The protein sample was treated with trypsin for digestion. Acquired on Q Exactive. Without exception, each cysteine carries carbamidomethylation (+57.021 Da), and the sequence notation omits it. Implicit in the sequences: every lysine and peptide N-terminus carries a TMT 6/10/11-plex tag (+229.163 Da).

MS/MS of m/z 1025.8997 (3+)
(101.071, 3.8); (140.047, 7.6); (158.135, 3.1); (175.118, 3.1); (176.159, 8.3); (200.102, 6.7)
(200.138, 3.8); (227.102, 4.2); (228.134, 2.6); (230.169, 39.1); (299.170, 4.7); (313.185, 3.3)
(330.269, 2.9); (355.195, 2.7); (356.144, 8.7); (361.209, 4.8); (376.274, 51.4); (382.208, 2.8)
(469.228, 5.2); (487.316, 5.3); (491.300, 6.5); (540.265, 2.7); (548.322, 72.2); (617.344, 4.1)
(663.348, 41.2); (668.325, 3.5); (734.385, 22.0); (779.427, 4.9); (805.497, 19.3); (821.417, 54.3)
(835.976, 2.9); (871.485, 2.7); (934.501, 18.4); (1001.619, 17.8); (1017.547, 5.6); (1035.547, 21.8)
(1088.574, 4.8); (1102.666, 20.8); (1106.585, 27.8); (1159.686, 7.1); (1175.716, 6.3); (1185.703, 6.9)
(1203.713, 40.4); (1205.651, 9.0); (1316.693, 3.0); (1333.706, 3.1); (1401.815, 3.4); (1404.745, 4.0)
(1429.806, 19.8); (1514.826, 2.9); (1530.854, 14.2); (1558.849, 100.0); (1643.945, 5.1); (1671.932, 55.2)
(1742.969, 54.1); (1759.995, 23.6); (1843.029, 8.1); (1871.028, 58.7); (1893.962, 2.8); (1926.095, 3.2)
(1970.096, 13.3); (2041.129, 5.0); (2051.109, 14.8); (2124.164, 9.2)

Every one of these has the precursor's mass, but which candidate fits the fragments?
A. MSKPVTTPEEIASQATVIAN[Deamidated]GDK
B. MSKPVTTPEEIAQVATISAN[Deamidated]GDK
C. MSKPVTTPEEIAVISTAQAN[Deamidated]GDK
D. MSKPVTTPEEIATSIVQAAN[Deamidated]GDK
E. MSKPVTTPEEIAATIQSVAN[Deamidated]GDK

MSKPVTTPEEIAQVATISAN[Deamidated]GDK, choice B.

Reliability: confident
Fragment ions: imm Q (101.07), int. AQ (200.10), int. QV-CO (200.14), int. PE (227.10), int. QV (228.13), whole tag (230.17), int. AQV (299.17), int. IAQ (313.19), int. PEE (356.14), b_1 (361.21), y_1 (376.27), int. PEEI (469.23), y_2 (491.30), int. PEEIA (540.27), y_3 (548.32), y_4 (663.35), int. PEEIAQ (668.33), y_5 (734.39), b_3 (805.50), y_6 (821.42), y_7 (934.50), b_5 (1001.62), y_8-H2O (1017.55), y_8 (1035.55), y_9-H2O (1088.57), b_6 (1102.67), y_9 (1106.59), a_7 (1175.72), b_7-H2O (1185.70), b_7 (1203.71), y_10 (1205.65), y_11-NH3 (1316.69), y_11 (1333.71), a_9 (1401.82), y_12 (1404.75), b_9 (1429.81), a_10 (1530.85), b_10 (1558.85), a_11 (1643.95), b_11 (1671.93), b_12 (1742.97), a_13 (1843.03), b_13 (1871.03), b_14 (1970.10), b_15 (2041.13), b_16-H2O (2124.16)